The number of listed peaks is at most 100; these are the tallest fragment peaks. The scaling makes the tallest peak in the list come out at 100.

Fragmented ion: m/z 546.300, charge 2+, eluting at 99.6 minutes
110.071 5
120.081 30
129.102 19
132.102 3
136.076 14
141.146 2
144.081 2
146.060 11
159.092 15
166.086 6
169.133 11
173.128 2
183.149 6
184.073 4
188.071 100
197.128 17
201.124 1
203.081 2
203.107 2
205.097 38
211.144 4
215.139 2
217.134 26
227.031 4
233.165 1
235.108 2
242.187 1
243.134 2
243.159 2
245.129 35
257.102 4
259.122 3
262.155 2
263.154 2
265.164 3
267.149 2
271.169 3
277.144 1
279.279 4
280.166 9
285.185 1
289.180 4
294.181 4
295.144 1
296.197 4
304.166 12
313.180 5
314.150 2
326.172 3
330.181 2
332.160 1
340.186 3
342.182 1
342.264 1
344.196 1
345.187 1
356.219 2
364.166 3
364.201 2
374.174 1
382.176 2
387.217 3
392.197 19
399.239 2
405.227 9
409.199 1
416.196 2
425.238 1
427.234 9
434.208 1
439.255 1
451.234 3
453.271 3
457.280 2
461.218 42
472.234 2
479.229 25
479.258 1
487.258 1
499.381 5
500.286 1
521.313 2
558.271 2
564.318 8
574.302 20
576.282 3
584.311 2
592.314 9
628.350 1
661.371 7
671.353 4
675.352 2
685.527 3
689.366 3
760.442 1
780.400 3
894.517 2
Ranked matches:
1. PFFSIPVVW (0.99)
Chemical formula: C58H78N10O11
Calculated mass: 1090.5852 Da
Share of listed intensity explained: 53%
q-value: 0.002
Source protein: ORM1-like protein 2 (ORMDL2, Q53FV1)
Location: 41-49
Species: Homo sapiens
Measured neutral mass: 1090.585 Da
Annotated peaks:
immonium F: 120.081
immonium W: 159.092
PV-CO internal: 169.133
SI-CO internal: 173.128
IP-CO internal: 183.149
PV internal: 197.128
SI internal: 201.124
y1: 205.097
IP internal: 211.144
a2: 217.134
FS internal: 235.108
b2: 245.129
FF-CO internal: 267.149
FF internal: 295.144
PVV internal: 296.197
y2: 304.166
FFS-H2O internal: 364.166
a3: 364.201
FFS internal: 382.176
b3: 392.197
a4: 451.234
b4-H2O: 461.218
b4: 479.229
y4: 500.286
a5: 564.318
b5-H2O: 574.302
b5: 592.314
a6: 661.371
b6-H2O: 671.353
b6: 689.366

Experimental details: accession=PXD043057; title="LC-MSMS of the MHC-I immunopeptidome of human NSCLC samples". The specimen is from Homo sapiens. Recorded for this sample: material: lung tumor tissue; clinical group: non-small cell lung carcinoma; extract: MHC class I immunoprecipitation (W6/32), eluted peptides. Undigested sample; no protease applied. Measurements were performed with orbitrap as the instrument.